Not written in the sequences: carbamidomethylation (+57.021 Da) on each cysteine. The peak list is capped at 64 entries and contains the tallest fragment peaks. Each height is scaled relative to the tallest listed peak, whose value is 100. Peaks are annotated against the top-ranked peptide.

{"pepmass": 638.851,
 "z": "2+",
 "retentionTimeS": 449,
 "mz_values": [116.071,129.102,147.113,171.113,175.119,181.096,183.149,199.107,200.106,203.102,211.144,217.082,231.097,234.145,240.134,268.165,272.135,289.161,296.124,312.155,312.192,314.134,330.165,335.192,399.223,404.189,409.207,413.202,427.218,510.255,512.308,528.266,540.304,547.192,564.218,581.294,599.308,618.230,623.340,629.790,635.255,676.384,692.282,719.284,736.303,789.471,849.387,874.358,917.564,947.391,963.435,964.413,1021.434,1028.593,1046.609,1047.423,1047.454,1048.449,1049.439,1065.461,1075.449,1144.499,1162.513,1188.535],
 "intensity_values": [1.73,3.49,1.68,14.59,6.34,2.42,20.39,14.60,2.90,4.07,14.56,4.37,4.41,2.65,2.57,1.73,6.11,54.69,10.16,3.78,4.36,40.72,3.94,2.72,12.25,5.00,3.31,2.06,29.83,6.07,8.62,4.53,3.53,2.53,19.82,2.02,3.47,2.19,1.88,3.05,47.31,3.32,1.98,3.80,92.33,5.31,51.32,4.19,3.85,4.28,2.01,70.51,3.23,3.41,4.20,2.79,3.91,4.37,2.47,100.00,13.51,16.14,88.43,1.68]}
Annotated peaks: 147.11 -> y1; 234.15 -> y2; 335.19 -> y3; 676.38 -> y6; 789.47 -> y7; 917.56 -> y8; 1046.61 -> y9; 231.10 -> b2; 129.10 -> y1-H2O; 1028.59 -> y9-H2O; 203.10 -> a2
ID: TEEKLDLLTSK, probability 0.90
Formula: C55H97N13O21
Theoretical neutral mass: 1275.6922 Da
Matched intensity: 4%
Bonds covered: 7 of 10
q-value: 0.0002
Precursor neutral mass: 1275.687 Da
Order not shown by the fragments: T1-E2, D6-L8

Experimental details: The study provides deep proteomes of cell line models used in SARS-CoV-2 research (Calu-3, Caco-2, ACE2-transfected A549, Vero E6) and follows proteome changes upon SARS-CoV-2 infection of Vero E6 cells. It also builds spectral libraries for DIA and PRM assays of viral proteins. Experimental condition: material: cells. The proteins had been digested by trypsin. MS/MS acquired on Orbitrap Fusion Lumos.